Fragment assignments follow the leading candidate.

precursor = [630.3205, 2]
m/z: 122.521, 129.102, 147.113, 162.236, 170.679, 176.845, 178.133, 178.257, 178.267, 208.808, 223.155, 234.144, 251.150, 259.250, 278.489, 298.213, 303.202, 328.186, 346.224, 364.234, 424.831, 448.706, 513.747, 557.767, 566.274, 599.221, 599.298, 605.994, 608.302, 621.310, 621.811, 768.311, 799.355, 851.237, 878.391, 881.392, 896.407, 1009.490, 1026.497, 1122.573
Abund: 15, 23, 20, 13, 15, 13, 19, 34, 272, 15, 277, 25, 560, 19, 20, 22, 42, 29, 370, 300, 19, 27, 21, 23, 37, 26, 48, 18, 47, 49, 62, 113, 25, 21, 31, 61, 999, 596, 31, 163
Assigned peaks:
y1: 147.113
y2: 234.144
y8: 799.355
y9: 896.407
y9²⁺: 448.706
y10: 1009.490
y11: 1122.573
b2: 251.150
b3: 364.234
b10: 1026.497
b10²⁺: 513.747
y1-H2O: 129.102
y9-H2O: 878.391
b3-H2O: 346.224
a2: 223.155
p-H2O²⁺: 621.310
p-NH3²⁺: 621.811
Matches:
- HLIPAANTGESK + a sodium ion in place of a proton (+21.982 Da) (site open) (0.90)
Protein: 14-3-3 protein epsilon (YWHAE, A0A096P296)

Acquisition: Baboons were injected in the striatum with small or large alpha-synuclein proteopathic seeds purified from Parkinson's disease brains to study prion-like spreading in primates. Proteomics of the putamen (local) and entorhinal cortex (distant) was performed to assess temporal and spatial responses to seed injection. Conditions of this sample: organism: Papio (baboon). The proteins underwent trypsin digestion. Acquisition details: instrument Orbitrap Fusion Lumos, fragmentation HCD.